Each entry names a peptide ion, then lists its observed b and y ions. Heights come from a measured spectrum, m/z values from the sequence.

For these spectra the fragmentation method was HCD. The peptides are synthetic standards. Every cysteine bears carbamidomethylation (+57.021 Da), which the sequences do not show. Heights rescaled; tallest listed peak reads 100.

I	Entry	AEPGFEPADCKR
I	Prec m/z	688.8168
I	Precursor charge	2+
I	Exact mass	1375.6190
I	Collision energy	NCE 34
# mass,I(rel),Ion
175.119,16,y1
201.087,5,b2
373.684,11,y6^2+
463.245,15,y3
511.740,2,y8^2+
540.251,6,y9^2+
578.271,4,y4
588.777,50,y10^2+
649.309,8,y5
746.361,100,y6
875.404,19,y7
1022.472,11,y8
1079.494,21,y9
1176.547,16,y10

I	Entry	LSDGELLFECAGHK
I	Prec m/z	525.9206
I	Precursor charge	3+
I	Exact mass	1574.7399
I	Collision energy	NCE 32
# mass,I(rel),Ion
147.113,4,y1
201.123,21,b2
284.172,8,y2
316.150,2,b3
341.193,11,y3
351.155,1,y6^2+
412.230,10,y4
424.690,8,y7^2+
481.232,7,y8^2+
502.214,17,b5
537.774,11,y9^2+
572.261,28,y5
602.295,2,y10^2+
615.298,11,b6
630.806,10,y11^2+
688.319,11,y12^2+
701.304,43,y6
728.383,2,b7
731.835,22,y13^2+
848.372,100,y7
961.456,53,y8
1074.540,18,y9
1203.583,1,y10
1260.604,2,y11

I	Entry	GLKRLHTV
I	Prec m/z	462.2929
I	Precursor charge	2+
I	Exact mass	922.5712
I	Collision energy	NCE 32
# mass,I(rel),Ion
110.071,17,immonium H
118.086,8,y1
171.113,9,b2
219.134,50,y2
353.230,100,b6^2+
356.193,5,y3
377.240,22,y6^2+
403.753,75,b7^2+
455.309,17,b4
568.393,9,b5
625.378,16,y5
705.452,56,b6
753.473,38,y6

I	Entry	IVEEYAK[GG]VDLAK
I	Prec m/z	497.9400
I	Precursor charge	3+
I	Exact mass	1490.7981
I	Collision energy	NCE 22
# mass,I(rel),Ion
147.113,7,y1
213.160,41,b2
218.150,4,y2
331.234,6,y3
342.202,4,b3
394.237,9,y6^2+
429.756,8,y7^2+
446.261,12,y4
471.245,6,b4
474.245,3,b7^2+
511.287,16,y8^2+
545.329,26,y5
575.809,11,y9^2+
634.308,4,b5
640.330,100,y10^2+
689.864,68,y11^2+
705.345,5,b6
787.467,12,y6
858.504,9,y7
1021.568,6,y8
1150.610,3,y9

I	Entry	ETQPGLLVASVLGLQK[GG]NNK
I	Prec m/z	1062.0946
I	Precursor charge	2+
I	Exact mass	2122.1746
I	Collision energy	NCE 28
# mass,I(rel),Ion
147.113,3,y1
261.156,10,y2
359.156,3,b3
375.199,6,y3
617.337,15,y4
626.314,11,b6
739.398,14,b7
745.395,11,y5
838.467,12,b8
858.479,8,y6
874.999,9,b16^2+
883.020,100,y16^2+
909.504,8,b9
915.501,37,y7
947.049,10,y17^2+
996.536,5,b10
1028.585,28,y8
1095.604,5,b11
1127.653,9,y9
1208.688,3,b12
1214.685,21,y10
1285.722,41,y11
1384.791,28,y12
1497.875,18,y13
1765.033,13,y16

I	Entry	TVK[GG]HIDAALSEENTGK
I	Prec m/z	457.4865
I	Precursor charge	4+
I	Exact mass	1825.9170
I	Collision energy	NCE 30
# mass,I(rel),Ion
147.113,39,y1
201.123,44,b2
204.134,55,y2
305.182,50,y3
404.719,11,b6^2+
419.225,67,y4
440.238,42,b7^2+
475.756,73,b8^2+
548.267,100,y5
575.814,8,b10^2+
580.320,17,b4
677.310,54,y6
764.342,55,y7
808.431,10,b6
879.468,14,b7
950.505,63,b8
1063.589,6,b9

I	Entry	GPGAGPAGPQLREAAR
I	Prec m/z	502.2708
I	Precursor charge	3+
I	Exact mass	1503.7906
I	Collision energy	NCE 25
# mass,I(rel),Ion
155.081,7,b2
212.103,8,b3
283.140,17,b4
340.162,11,b5
470.770,2,y8^2+
499.281,6,y9^2+
508.251,1,b7
534.799,3,y10^2+
583.325,61,y11^2+
611.836,100,y12^2+
647.355,17,y13^2+
675.865,55,y14^2+

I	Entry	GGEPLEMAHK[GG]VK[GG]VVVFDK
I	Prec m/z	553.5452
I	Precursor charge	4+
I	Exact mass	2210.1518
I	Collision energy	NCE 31
# mass,I(rel),Ion
115.050,32,b2
147.113,13,y1
244.093,14,b3
262.140,9,y2
409.208,14,y3
474.779,3,y7^2+
476.277,1,y10^3+
508.277,11,y4
543.636,5,y12^3+
586.650,4,y13^3+
607.345,17,y5
624.345,10,y14^3+
645.382,7,y9^2+
656.696,100,y15^3+
706.413,11,y6
713.912,6,y10^2+
749.430,14,y11^2+
814.951,13,y12^2+
879.472,36,y13^2+
936.014,18,y14^2+
948.551,8,y7
1047.620,3,y8

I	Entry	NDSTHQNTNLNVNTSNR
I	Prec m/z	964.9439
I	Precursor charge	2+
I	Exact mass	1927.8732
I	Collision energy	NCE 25
# mass,I(rel),Ion
477.242,9,y4
555.216,39,b5
591.284,48,y5
683.274,46,b6
690.353,15,y6
756.369,100,y13^2+
797.317,27,b7
804.396,54,y7
806.893,35,y14^2+
850.409,91,y15^2+
898.365,11,b8
907.922,15,y16^2+
917.480,14,y8
1031.523,17,y9
1125.492,48,b10
1132.571,40,y10
1239.535,14,b11
1246.613,72,y11
1338.603,38,b12
1374.672,78,y12
1452.646,10,b13
1553.694,10,b14

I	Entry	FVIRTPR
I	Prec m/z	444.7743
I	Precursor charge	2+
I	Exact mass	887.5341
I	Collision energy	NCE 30
# mass,I(rel),Ion
175.119,57,y1
247.144,100,b2
272.172,29,y2
321.706,29,y5^2+
371.240,14,y6^2+
373.219,29,y3
516.329,29,b4
642.405,14,y5

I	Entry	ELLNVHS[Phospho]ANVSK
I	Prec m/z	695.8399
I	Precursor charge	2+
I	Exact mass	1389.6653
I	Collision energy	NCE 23
# mass,I(rel),Ion
147.113,28,y1
234.145,83,y2
243.134,37,b2
333.213,19,y3
356.218,23,b3
470.261,27,b4
518.235,56,y9^2+
569.329,28,b5
574.777,100,y10^2+
631.319,41,y11^2+
685.292,46,y6
706.388,29,b6
822.351,72,y7
921.419,36,y8
1035.462,44,y9
1058.467,15,b9
1148.546,18,y10
1157.535,34,b10